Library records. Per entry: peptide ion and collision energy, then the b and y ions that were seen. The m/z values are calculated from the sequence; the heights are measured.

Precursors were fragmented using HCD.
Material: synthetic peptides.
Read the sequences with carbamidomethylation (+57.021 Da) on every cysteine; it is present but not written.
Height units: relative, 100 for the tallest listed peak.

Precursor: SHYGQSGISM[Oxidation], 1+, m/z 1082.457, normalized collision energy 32
225.0982 100 b2
253.0853 44 y2
388.1616 66 b3
445.1830 28 b4
510.2228 22 y5
573.2416 62 b5
660.2736 38 b6
717.2951 58 b7
830.3792 88 b8
917.4112 34 b9

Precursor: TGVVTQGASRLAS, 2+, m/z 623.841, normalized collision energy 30
106.0499 4 y1
159.0764 18 b2
177.0870 3 y2
258.1448 100 b3
357.2133 23 b4
395.2143 5 y8 2+
445.7382 6 y9 2+
446.2722 4 y4
458.2609 9 b5
479.2592 29 b10 2+
495.2724 2 y10 2+
533.3042 12 y5
535.8013 5 b11 2+
571.3198 2 b12 2+
586.3195 4 b6
604.3413 11 y6
643.3409 4 b7
661.3628 71 y7
714.3781 4 b8
789.4213 42 y8
890.4690 94 y9
957.5112 5 b10
989.5374 35 y10
1070.5953 2 b11
1088.6058 1 y11

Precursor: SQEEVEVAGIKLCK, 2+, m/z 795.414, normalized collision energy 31
147.1128 11 y1
216.0979 90 b2
307.1435 31 y2
345.1405 47 b3
395.2362 2 y7 2+
420.2275 29 y3
474.1831 55 b4
509.2917 2 y9 2+
548.3225 46 y4
558.8259 3 y10 2+
573.2515 22 b5
623.3472 19 y11 2+
661.4066 11 y5
687.8685 20 y12 2+
702.2941 16 b6
718.4280 72 y6
751.8978 3 y13 2+
789.4651 100 y7
801.3625 11 b7
872.3996 5 b8
888.5335 62 y8
929.4211 7 b9
1017.5761 98 y9
1042.5051 5 b10
1116.6445 54 y10
1245.6871 33 y11
1283.6842 8 b12
1374.7297 42 y12
1443.7148 5 b13

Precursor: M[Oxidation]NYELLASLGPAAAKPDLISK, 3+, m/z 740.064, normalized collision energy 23
147.1128 5 y1
234.1448 11 y2
262.0856 56 b2
347.2289 1 y3
425.1489 44 b3
436.2660 1 y8 2+
460.3130 6 y4
471.7846 2 y9 2+
554.1915 25 b4
555.8295 18 y11 2+
584.3402 38 y12 2+
640.8823 14 y13 2+
667.2756 17 b5
672.3926 10 y6
684.3983 43 y14 2+
719.9169 100 y15 2+
776.4589 89 y16 2+
780.3597 13 b6
800.4876 5 y7
833.0009 64 y17 2+
851.3968 7 b7
871.5247 6 y8
879.9402 3 b17 2+
897.5222 79 y18 2+
938.4288 5 b8
942.5618 5 y9
979.0539 49 y19 2+
1036.0753 7 y20 2+
1051.5128 2 b9
1108.5343 2 b10
1110.6517 13 y11
1167.6732 11 y12
1280.7573 1 y13
1367.7893 1 y14

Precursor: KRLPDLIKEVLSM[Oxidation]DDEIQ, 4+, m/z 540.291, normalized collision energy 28
147.0764 92 y1
260.1605 7 y2
305.6872 2 b5 2+
362.2292 1 b6 2+
418.7713 3 b7 2+
482.8188 2 b8 2+
513.9691 3 b13 3+
547.3400 2 b9 2+
552.3114 10 b14 3+
590.6537 56 b15 3+
596.8743 11 b10 2+
610.3671 2 b5
633.6679 42 b16 3+
653.4163 25 b11 2+
671.3626 2 b17 3+
696.9323 7 b12 2+
723.4512 1 b6
770.4500 7 b13 2+
827.9634 10 b14 2+
836.5353 2 b7
885.4769 23 b15 2+
949.9982 100 b16 2+

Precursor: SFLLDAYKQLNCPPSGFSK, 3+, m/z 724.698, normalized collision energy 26
147.1128 2 y1
234.1448 4 y2
235.1077 60 b2
348.1918 52 b3
360.1898 16 y7 2+
438.2347 3 y4
440.2051 7 y8 2+
461.2758 7 b4
497.2266 2 y9 2+
525.2667 2 y5
533.7820 2 b9 2+
576.3028 4 b5
617.7979 1 y11 2+
622.3195 12 y6
647.3399 7 b6
681.8453 16 y12 2+
719.3723 74 y7
727.3608 9 b12 2+
763.3770 16 y13 2+
798.8956 27 y14 2+
810.4033 3 b7
856.4091 100 y15 2+
879.4029 21 y8
912.9511 79 y16 2+
938.4982 1 b8
969.4931 47 y17 2+
993.4459 17 y9
1066.5568 8 b9
1106.5299 10 y10
1179.6409 5 b10
1234.5885 7 y11
1293.6837 4 b11
1362.6835 1 y12
1453.7144 2 b12

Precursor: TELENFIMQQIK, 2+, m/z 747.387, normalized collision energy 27
147.1128 36 y1
231.0975 93 b2
344.1816 23 b3
388.2554 23 y3
516.3140 19 y4
587.2672 14 b5
647.3545 65 y5
734.3356 14 b6
760.4386 55 y6
907.5070 46 y7
1021.5499 61 y8
1150.5925 100 y9
1263.6765 49 y10